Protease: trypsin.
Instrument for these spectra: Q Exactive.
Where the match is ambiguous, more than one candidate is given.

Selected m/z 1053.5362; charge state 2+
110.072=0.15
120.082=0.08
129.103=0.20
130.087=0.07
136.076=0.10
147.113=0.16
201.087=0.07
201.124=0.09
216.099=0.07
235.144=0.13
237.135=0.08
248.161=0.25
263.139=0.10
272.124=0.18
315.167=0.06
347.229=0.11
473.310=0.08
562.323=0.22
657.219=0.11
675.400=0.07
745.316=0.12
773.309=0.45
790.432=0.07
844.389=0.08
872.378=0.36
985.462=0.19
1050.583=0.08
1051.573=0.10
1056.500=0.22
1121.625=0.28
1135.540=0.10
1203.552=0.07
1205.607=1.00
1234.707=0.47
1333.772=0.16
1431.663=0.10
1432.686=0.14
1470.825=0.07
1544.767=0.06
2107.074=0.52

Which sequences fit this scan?
VYEDEHVLAFLDISQVTK - 0.99

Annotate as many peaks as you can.
110.072 -> imm(H), 120.082 -> imm(F), 129.103 -> y1-18, 130.087 -> y1-17, 136.076 -> imm(Y), 147.113 -> y1, 201.124 -> int IS, 216.099 -> int SQ, 235.144 -> a2, 237.135 -> int HV, 248.161 -> y2, 263.139 -> b2, 315.167 -> int SQV, 347.229 -> y3, 562.323 -> y5, 675.400 -> y6, 745.316 -> a6, 773.309 -> b6, 790.432 -> y7, 844.389 -> a7, 872.378 -> b7, 985.462 -> b8, 1050.583 -> y9, 1056.500 -> b9, 1121.625 -> y10, 1234.707 -> y11, 1333.772 -> y12, 1470.825 -> y13, 1544.767 -> b13

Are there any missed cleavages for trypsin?
Missed sites: 0.